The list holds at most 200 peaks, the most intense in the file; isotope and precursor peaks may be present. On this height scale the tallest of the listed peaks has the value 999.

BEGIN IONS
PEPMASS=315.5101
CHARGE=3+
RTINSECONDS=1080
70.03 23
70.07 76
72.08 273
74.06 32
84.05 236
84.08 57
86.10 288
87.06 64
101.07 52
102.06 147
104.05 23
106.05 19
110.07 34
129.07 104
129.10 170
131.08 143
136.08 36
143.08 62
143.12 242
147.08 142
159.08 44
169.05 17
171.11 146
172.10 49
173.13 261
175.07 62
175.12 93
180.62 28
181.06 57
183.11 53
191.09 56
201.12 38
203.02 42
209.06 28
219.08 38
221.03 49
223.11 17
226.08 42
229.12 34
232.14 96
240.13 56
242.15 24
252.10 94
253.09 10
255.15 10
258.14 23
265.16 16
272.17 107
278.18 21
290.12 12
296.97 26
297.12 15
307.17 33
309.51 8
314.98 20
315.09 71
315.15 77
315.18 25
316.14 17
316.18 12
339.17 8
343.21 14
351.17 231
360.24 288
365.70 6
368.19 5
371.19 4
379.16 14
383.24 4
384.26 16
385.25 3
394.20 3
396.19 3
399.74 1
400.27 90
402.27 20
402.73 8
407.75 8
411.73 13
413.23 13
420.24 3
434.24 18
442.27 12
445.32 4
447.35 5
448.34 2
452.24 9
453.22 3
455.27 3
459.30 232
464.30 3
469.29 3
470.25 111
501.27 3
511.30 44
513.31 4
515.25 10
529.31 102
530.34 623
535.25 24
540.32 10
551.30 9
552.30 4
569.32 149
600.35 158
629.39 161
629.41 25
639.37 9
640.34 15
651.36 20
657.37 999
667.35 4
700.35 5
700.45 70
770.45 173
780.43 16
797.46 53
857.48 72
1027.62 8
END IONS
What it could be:
#1 SSIGAEKPR | 0.99
Intensity explained: 37%
Cleavages seen: 8 of 8
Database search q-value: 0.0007
Organism: Homo sapiens
Precursor neutral mass: 943.508 Da
Stretches of unproven order: none
Matched peaks: [(175.12, "y1+"), (272.17, "y2+"), (400.27, "y3+"), (529.31, "y4+"), (265.16, "y4++"), (600.35, "y5+"), (657.37, "y6+"), (770.45, "y7+"), (857.48, "y8+"), (175.07, "b2+"), (255.15, "y2-NH3+"), (383.24, "y3-NH3+"), (511.30, "y4-H2O+"), (640.34, "y6-NH3+"), (420.24, "y8-H2O++"), (147.08, "a2+"), (309.51, "p-H2O+++"), (240.13, "int. SIG-H2O"), (242.15, "int. IGA"), (258.14, "int. SIG"), (371.19, "int. IGAE"), (70.07, "imm. P"), (84.05, "imm. E-H2O"), (84.08, "imm. K-NH3"), (86.10, "imm. L/I"), (102.06, "imm. E")]

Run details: Sample: Homo sapiens. The sample: extract: MHC class I immunoprecipitated peptides. Enzyme field: none; sample not digested. Instrument of acquisition: orbitrap.